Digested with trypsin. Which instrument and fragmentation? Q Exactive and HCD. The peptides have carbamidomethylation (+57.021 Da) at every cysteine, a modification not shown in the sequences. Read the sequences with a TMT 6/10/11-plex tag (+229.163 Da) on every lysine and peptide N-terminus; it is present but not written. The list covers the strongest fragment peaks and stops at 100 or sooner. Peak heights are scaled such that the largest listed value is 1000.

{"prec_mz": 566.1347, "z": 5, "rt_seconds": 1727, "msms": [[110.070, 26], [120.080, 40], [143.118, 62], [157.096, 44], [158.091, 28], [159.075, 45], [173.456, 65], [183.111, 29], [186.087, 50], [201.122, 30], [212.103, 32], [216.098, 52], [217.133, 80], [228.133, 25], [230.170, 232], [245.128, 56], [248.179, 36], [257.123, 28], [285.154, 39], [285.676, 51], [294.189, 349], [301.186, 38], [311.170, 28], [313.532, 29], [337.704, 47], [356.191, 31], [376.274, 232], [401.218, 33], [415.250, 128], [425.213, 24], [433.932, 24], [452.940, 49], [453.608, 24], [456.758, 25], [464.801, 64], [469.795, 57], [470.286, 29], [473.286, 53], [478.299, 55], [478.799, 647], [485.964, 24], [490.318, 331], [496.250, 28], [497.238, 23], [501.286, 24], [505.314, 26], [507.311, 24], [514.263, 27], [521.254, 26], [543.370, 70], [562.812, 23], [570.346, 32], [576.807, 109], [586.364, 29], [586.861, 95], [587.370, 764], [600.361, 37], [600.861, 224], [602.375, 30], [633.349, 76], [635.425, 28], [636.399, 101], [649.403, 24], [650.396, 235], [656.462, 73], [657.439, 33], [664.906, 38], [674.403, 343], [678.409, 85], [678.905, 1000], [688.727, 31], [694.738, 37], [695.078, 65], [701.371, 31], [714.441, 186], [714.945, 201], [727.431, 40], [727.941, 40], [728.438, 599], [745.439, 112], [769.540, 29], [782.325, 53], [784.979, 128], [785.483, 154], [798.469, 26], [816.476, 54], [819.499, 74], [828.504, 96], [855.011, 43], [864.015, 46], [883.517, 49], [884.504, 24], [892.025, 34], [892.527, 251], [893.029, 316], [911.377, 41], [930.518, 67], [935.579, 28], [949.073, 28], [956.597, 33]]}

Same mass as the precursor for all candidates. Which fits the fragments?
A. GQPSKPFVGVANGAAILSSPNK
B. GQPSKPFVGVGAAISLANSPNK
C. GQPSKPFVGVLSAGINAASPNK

Best fit: C
Matched b and y ion counts: 13 for A, 13 for B and 21 for C.

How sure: 0.99
Assignments: 120.080 [F immonium] | 157.096 [int. VG] | 158.091 [int. NA-CO] | 159.075 [int. SA] | 183.111 [int. LS-H2O] | 186.087 [int. NA] | 201.122 [int. LS] | 212.103 [int. PN] | 216.098 [int. SAG] | 217.133 [int. PF-CO] | 228.133 [int. IN] | 230.170 [tag ion] | 245.128 [int. PF] | 257.123 [int. NAA] | 285.154 [int. GIN] | 285.676 [y3-NH3++] | 294.189 [y3++] | 337.704 [y4++] | 356.191 [int. AGIN] | 376.274 [y1] | 401.218 [int. PFVG] | 415.250 [b2] | 456.758 [y7-H2O++] | 469.795 [b5-H2O++] | 470.286 [b5-NH3++] | 473.286 [y2-NH3] | 478.799 [b5++] | 490.318 [y2] | 570.346 [y3-NH3] | 587.370 [y3] | 600.861 [b7++] | 650.396 [b8++] | 674.403 [y4] | 678.905 [b9++] | 727.431 [y5-H2O] | 728.438 [b10++] | 745.439 [y5] | 784.979 [b11++] | 785.483 [b11++ isotope] | 798.469 [y6-H2O] | 816.476 [y6] | 828.504 [b12++] | 855.011 [b13-H2O++] | 864.015 [b13++] | 883.517 [b14-H2O++] | 892.527 [b14++] | 893.029 [b14++ isotope] | 930.518 [y7] | 949.073 [b15++] | 956.597 [b5]